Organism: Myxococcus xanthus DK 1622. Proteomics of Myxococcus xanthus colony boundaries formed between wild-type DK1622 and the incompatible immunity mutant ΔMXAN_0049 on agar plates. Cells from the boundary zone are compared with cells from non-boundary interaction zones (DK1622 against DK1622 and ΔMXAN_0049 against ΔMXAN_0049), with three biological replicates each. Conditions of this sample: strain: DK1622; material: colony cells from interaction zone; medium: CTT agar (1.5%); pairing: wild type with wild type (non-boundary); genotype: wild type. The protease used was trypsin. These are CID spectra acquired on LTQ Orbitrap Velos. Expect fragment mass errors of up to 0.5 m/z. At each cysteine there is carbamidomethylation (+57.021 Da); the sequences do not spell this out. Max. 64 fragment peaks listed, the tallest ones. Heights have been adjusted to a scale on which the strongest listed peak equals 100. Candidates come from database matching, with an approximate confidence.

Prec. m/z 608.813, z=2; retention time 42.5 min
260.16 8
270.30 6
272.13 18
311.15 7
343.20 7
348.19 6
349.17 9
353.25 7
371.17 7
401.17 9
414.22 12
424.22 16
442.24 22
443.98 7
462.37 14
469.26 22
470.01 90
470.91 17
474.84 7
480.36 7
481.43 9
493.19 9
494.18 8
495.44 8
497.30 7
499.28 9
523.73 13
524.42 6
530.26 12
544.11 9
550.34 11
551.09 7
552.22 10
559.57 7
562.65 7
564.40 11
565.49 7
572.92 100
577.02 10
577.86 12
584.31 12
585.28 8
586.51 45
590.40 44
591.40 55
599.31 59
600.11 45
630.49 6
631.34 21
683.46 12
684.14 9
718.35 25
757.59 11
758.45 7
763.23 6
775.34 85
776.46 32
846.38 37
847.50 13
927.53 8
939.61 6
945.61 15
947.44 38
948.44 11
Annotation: y2 +PR 272.13, y3 +E 401.17, y4 +E 530.26, y5 +T 631.34, y6 +S 718.35, y7 +G 775.34, y8 +A 846.38, y9 +T 947.44, y10^2+ +V 523.73, y11^2+ +G 552.22, b3 +LGV 270.30, b4 +T 371.17, b5 +A 442.24, b6 +G 499.28, b4-H2O 353.25, b5-H2O 424.22, b10-H2O 927.53, a4 343.20, a5 414.22, y7 isotope 776.46, y8 isotope 847.50, y9 isotope 948.44
Sequence: LGVTAGSTEEPR [very high]
PTMs: none
Elemental formula: C50H85N15O20
Share of listed intensity explained: 36%
Bonds covered: 10 of 11
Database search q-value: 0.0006
Protein's organism: Myxococcus xanthus